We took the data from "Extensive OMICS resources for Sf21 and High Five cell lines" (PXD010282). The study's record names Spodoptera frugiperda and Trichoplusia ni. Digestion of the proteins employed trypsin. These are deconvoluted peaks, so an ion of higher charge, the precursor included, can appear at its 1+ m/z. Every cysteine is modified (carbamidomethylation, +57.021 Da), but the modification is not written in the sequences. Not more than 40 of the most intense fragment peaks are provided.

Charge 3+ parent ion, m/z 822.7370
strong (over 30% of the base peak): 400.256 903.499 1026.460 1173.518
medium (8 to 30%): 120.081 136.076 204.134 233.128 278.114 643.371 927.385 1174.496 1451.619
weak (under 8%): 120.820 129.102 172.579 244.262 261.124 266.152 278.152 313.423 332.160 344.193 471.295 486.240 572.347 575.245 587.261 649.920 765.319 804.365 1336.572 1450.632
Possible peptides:
  DPDADHLYVFYNIPYATAPVGK (0.99)
Monoisotopic mass: 2465.1903 Da; Precursor error: -0.5 ppm; Cleavages seen: 11 of 21; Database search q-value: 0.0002; Species: Trichoplusia ni; Neutral mass: 2465.189 Da; Order not shown by the fragments: D1-Y8, P14-Y15, P19-V20, G21-K22
Fragment assignments: 120.081 -> immonium F, 129.102 -> y1-H2O, 136.076 -> immonium Y, 204.134 -> y2, 233.128 -> internal PY-CO, 261.124 -> internal PY, 278.114 -> internal YN, 332.160 -> internal PYA, 400.256 -> y4, 471.295 -> y5, 572.347 -> y6, 587.261 -> b10^2, 643.371 -> y7, 903.499 -> y9, 927.385 -> b8, 1026.460 -> b9, 1173.518 -> b10, 1336.572 -> b11, 1450.632 -> b12